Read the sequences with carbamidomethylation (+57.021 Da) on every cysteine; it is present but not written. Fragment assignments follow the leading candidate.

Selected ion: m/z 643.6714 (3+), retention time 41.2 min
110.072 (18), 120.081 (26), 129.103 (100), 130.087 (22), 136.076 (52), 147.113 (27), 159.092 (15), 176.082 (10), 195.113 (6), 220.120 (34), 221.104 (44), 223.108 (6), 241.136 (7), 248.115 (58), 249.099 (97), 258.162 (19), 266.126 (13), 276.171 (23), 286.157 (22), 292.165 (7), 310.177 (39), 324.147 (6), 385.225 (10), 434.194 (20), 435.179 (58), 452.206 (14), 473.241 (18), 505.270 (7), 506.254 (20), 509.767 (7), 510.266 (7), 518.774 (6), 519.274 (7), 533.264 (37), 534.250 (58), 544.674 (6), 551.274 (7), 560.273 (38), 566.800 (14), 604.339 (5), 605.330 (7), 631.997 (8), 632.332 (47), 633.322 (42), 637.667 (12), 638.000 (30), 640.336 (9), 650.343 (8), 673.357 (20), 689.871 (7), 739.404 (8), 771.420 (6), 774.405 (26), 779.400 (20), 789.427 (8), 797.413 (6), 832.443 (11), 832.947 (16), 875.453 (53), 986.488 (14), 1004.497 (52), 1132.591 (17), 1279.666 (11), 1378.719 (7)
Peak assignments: 147.113 [y1 +K]; 310.177 [y2 +Y]; 473.241 [y3 +Y]; 560.273 [y4 +S]; 673.357 [y5 +L]; 774.405 [y6 +T]; 875.453 [y7 +T]; 1004.497 [y8 +E]; 1132.591 [y9 +K]; 566.800 [y9++]; 1279.666 [y10 +F]; 640.336 [y10++]; 1378.719 [y11 +V]; 689.871 [y11++]; 739.404 [y12++ +V]; 832.443 [y13++ +W]; 266.126 [b2 +QH]; 452.206 [b3 +W]; 551.274 [b4 +V]; 650.343 [b5 +V]; 797.413 [b6 +F]; 129.103 [y1-H2O]; 130.087 [y1-NH3]; 292.165 [y2-H2O]; 986.488 [y8-H2O]; 248.115 [b2-H2O]; 249.099 [b2-NH3]; 434.194 [b3-H2O]; 435.179 [b3-NH3]; 533.264 [b4-H2O]; 534.250 [b4-NH3]; 632.332 [b5-H2O]; 633.322 [b5-NH3]; 779.400 [b6-H2O]; 518.774 [b8-H2O++]; 637.667 [parent-H2O+++]; 638.000 [parent-NH3+++]; 258.162 [internal-WV-CO]; 276.171 [internal-FK]; 286.157 [internal-WV]; 324.147 [internal-HW]; 385.225 [internal-WVV]; 110.072 [immonium H]; 120.081 [immonium F]; 136.076 [immonium Y]; 159.092 [immonium W]; 519.274 [b8-H2O++ M+1]; 832.947 [y13++ M+1]
Peptide call: QHWVVFKETTLSYYK (prob. 0.99)
Modifications: none
Elemental formula: C93H133N21O24
Theoretical neutral mass: 1927.9832 Da
From protein: Fermitin family homolog 3 (FERMT3, Q86UX7)
Residues: 375-389
Taxon: Homo sapiens
Stretches of unproven order: Q1-H2

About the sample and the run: Sample from Homo sapiens. The protease here was trypsin. Fragmented using HCD.